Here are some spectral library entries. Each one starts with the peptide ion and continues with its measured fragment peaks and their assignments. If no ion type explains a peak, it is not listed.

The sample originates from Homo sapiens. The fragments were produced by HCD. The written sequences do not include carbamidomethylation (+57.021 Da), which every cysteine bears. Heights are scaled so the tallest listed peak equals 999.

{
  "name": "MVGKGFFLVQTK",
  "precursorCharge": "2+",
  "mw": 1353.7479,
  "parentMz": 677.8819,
  "peak_list": [[120.081,498,"F immonium"],[129.102,999,"y1-H2O"],[130.086,107,"y1-NH3"],[147.112,136,"y1"],[186.123,820,"internal GK"],[203.121,755,"a2"],[231.115,137,"b2"],[248.160,162,"y2"],[358.208,145,"y3-H2O"],[475.288,150,"y4"],[562.826,389,"y10^2"],[563.326,483,"y10^2 isotope"],[588.373,128,"y5"],[668.886,127,"precursor-H2O^2"],[735.434,128,"y6"],[882.508,150,"y7"],[939.526,902,"y8"],[1124.640,567,"y10"]]
}
Confidence: 0.99

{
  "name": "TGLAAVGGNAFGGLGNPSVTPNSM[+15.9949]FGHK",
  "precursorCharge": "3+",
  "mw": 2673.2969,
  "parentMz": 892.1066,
  "peak_list": [[185.092,104,"internal PS"],[185.129,115,"internal LA"],[212.103,117,"internal NP"],[242.150,151,"internal GLA"],[272.160,675,"b3"],[315.203,106,"a4"],[325.187,135,"b4-H2O"],[343.198,434,"b4"],[386.239,279,"a5"],[396.224,291,"b5-H2O"],[414.234,827,"b5"],[467.220,246,"y8^2"],[485.307,274,"a6"],[495.291,292,"b6-H2O"],[513.301,345,"b6"],[517.736,95,"y9^2"],[552.317,93,"b7-H2O"],[659.318,524,"y12^2"],[801.401,136,"y15^2"],[858.404,152,"y17^2"],[869.424,153,"y8-CH4SO"],[931.945,130,"y18^2"],[932.439,279,"y18^2 isotope"],[933.422,999,"y8"],[967.471,123,"y19^2"],[1015.499,514,"y20-H2O^2"],[1016.002,809,"y20-H2O^2 isotope"],[1034.469,926,"y9"],[1049.508,296,"y22-CH4SO^2"],[1053.000,253,"y21^2"],[1072.989,157,"y22-NH3^2"],[1081.510,857,"y22^2"],[1131.042,717,"y23^2"],[1133.540,123,"y10"],[1134.545,132,"y10 isotope"],[1166.549,361,"y24^2"],[1202.578,314,"y11-H2O"],[1317.623,983,"y12"],[1424.697,118,"y14-CH4SO"],[1431.672,107,"y13"],[1488.673,270,"y14"],[1715.799,115,"y17"]]
}
Confidence: 0.99